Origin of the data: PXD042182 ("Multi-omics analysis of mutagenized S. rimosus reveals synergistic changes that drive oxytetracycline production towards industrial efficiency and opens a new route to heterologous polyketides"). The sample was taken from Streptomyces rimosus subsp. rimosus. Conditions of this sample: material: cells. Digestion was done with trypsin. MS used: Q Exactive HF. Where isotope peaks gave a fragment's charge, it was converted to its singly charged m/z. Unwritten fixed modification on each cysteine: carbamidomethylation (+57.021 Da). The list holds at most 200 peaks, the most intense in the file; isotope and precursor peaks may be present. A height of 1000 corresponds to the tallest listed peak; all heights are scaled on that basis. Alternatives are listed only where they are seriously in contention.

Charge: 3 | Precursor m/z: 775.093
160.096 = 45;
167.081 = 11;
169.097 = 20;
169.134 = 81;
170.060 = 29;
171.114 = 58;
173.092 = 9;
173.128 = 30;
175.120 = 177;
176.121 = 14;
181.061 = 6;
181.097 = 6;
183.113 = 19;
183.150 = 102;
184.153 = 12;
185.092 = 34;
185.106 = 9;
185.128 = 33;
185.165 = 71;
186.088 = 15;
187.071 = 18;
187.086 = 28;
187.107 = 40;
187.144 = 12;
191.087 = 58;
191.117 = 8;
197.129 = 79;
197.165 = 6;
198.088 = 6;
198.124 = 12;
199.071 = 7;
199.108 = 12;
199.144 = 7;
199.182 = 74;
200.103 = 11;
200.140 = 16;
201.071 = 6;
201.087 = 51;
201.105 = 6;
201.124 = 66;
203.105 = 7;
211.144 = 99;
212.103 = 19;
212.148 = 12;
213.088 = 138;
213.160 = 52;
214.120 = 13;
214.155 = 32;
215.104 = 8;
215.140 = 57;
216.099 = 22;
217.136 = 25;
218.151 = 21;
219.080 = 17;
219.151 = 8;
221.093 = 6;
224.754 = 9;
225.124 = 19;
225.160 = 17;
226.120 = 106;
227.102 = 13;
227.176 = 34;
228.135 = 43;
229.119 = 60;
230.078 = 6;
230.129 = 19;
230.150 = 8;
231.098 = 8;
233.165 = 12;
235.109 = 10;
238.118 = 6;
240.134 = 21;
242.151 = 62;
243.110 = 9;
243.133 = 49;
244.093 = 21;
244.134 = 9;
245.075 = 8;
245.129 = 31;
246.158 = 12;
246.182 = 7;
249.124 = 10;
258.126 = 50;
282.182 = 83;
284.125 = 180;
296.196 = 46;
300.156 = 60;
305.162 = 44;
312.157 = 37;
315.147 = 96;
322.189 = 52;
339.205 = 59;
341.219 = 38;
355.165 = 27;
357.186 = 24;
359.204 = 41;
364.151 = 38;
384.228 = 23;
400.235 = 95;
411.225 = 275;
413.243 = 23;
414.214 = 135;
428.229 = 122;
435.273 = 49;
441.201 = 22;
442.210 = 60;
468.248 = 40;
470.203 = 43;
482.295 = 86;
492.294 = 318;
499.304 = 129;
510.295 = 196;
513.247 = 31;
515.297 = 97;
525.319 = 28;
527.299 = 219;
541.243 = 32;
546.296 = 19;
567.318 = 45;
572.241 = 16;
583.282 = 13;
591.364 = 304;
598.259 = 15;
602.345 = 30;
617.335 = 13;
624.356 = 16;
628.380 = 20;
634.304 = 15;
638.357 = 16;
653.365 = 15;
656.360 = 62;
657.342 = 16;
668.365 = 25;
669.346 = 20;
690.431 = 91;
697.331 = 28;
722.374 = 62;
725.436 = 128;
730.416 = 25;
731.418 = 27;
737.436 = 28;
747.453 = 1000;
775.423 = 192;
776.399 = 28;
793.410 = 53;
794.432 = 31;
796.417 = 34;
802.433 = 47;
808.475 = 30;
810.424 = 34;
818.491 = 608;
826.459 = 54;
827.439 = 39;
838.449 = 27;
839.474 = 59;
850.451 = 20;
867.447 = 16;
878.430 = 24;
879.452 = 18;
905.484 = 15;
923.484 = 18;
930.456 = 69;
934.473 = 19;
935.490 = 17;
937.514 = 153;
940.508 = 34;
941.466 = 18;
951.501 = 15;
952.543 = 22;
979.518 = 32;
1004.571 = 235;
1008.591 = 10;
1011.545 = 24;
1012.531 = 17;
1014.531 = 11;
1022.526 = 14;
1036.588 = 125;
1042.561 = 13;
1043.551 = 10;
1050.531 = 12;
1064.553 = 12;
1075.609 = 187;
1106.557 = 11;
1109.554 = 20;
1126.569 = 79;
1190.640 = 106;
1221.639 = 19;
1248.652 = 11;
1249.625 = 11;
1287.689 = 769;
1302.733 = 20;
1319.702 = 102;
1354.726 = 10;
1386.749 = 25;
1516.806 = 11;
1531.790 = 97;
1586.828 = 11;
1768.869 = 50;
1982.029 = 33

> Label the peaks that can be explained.
y1 at 175.120, y2 at 322.189, y3 at 435.273, y4 at 492.294, y5 at 591.364, y6 at 690.431, y7 at 747.453, y8 at 818.491, y9 at 1004.571, y10 at 1075.609, y11 at 1190.640, y12 at 1287.689, y13 at 1386.749, y15 at 1586.828, b2 at 171.114, b3 at 242.151, b4 at 428.229, b5 at 527.299, b6 at 624.356, b7 at 737.436, b8 at 808.475, b9 at 937.514, b10 at 1036.588, b13 at 1319.702, y2-NH3 at 305.162, a3 at 214.155, a4 at 400.235, a5 at 499.304, a10 at 1008.591, int. VP-CO at 169.134, int. AE-CO at 173.092, int. PL-CO at 183.150, int. PD-CO at 185.092, int. LA at 185.128, int. DA at 187.071, int. VP at 197.129, int. VV at 199.144, int. AE at 201.087, int. EV-CO at 201.124, int. PL at 211.144, int. PD at 213.088, int. AGV at 228.135, int. EV at 229.119, int. AW-CO at 230.129, int. AW at 258.126, int. PLA at 282.182, int. PDA at 284.125, int. AEV at 300.156, int. VPD at 312.157, int. GAW at 315.147, int. PLAE at 411.225, int. LAEV at 413.243, int. GAWV at 414.214, int. EVPD at 441.201, int. PDAW at 470.203, int. PLAEV at 510.295, int. PDAWA at 541.243, y1+i at 176.121, int. PL-CO+i at 184.153, int. PL+i at 212.148

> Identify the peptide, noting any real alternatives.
{"LGAWVPLAEVPDAWAGVVGIFR": 0.99}